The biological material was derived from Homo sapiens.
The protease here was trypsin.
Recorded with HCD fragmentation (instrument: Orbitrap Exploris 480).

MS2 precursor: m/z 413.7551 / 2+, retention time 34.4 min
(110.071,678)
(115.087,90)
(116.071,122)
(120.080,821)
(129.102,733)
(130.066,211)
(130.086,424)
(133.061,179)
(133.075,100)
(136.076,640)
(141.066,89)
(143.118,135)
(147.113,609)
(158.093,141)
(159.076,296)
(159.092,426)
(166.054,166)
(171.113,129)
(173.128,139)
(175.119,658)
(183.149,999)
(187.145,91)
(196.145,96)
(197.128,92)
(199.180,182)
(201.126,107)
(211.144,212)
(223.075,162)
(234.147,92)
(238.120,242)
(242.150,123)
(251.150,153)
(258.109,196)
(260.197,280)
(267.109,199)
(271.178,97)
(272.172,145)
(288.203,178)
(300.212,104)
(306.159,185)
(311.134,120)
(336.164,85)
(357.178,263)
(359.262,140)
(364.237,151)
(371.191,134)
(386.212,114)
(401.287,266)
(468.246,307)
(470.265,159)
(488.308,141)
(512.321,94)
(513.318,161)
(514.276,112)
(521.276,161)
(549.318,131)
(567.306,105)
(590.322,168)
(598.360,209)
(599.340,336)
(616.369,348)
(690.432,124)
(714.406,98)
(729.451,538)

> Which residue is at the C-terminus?
Lysine, K.

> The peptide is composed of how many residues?
A total of 7 residues.

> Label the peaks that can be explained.
147.113 y1 | 260.197 y2 | 359.262 y3 | 488.308 y4 | 616.369 y5 | 729.451 y6 | 211.144 b2 | 468.246 b4 | 129.102 y1-H2O | 130.086 y1-NH3 | 598.360 y5-H2O | 599.340 y5-NH3 | 183.149 a2 | 357.178 int(QEV) | 371.191 int(IQE) | 470.265 int(IQEV)

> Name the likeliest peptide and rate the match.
{"PIQEVLK": "confident, 99%"}

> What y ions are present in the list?
y1, y2, y3, y4, y5 and y6.

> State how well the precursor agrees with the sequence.
The theoretical m/z is 413.7553, which gives an error of -0.4 ppm.